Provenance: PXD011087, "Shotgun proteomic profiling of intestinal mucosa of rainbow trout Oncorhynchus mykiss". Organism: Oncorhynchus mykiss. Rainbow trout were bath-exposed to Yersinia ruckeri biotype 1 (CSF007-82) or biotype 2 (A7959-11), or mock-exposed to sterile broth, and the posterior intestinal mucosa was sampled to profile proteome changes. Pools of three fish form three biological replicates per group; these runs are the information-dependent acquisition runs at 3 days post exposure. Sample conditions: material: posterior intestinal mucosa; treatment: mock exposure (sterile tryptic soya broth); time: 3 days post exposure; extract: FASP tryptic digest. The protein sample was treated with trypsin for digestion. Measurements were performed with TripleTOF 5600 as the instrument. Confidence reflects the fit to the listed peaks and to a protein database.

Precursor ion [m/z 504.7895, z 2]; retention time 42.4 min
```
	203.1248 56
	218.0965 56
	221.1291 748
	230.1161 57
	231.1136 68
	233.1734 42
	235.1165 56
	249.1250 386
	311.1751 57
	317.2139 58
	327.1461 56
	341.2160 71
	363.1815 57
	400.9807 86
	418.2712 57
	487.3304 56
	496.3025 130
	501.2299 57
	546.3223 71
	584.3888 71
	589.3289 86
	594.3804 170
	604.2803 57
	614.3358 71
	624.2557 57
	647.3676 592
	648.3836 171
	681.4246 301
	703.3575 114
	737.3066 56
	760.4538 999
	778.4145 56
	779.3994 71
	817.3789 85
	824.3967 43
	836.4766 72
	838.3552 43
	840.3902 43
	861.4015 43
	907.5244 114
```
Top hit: TFITQTGIK - 0.99
Modifications: none | Molecular formula: C46H77N11O14 | Monoisotopic mass: 1007.5651 Da | Intensity explained: 56% | Bonds covered: 6 of 8 | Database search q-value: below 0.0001 | Measured neutral mass: 1007.564 Da
Explained peaks: [(221.1291, "a2"), (231.1136, "b2-H2O"), (249.1250, "b2"), (317.2139, "y3"), (418.2712, "y4"), (546.3223, "y5"), (647.3676, "y6"), (760.4538, "y7"), (907.5244, "y8")]